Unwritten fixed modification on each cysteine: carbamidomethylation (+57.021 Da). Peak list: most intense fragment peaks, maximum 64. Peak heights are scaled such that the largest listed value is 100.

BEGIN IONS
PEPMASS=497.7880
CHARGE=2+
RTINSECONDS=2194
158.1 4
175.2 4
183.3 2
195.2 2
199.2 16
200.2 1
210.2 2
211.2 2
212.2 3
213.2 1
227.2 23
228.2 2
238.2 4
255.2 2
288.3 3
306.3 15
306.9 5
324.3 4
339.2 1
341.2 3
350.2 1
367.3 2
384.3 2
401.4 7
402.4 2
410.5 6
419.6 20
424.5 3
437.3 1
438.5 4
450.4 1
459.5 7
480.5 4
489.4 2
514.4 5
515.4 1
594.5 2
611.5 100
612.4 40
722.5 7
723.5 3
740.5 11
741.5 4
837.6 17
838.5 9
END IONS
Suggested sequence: (carb)-NPEPILLR
Conf.: 0.85
Modifications: carbamylation on the N-terminus | Formula: C44H75N13O13 | Calculated mass: 993.5607 Da | Explained intensity: 75% | Bonds covered: 7 of 7 | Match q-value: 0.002 | Observed mass: 993.561 Da | Order taken from the database: none
Peaks accounted for: y5 (611.5), y5 iso1 (612.4), a2 (227.2), y7²⁺ (419.6), y7 (837.6), y5²⁺ (306.3), y6 (740.5), y7 iso1 (838.5), y3 (401.4), y6-H2O (722.5), y4 (514.4), y6 iso1 (741.5), b2-NH3 (238.2), y1 (175.2), y2 (288.3), b2 (255.2), y3 iso1 (402.4), y4 iso1 (515.4)

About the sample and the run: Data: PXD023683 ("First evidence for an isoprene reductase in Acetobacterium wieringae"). Recorded for this sample: organism: enrichment culture (Acetobacterium wieringae and Comamonas sp.); material: cells; medium: H2/bicarbonate minimal medium; treatment: isoprene; time: 10 days. Proteolytic enzyme: trypsin. These are HCD spectra acquired on Orbitrap Fusion Lumos. Fragment m/z values are accurate only to about 0.5.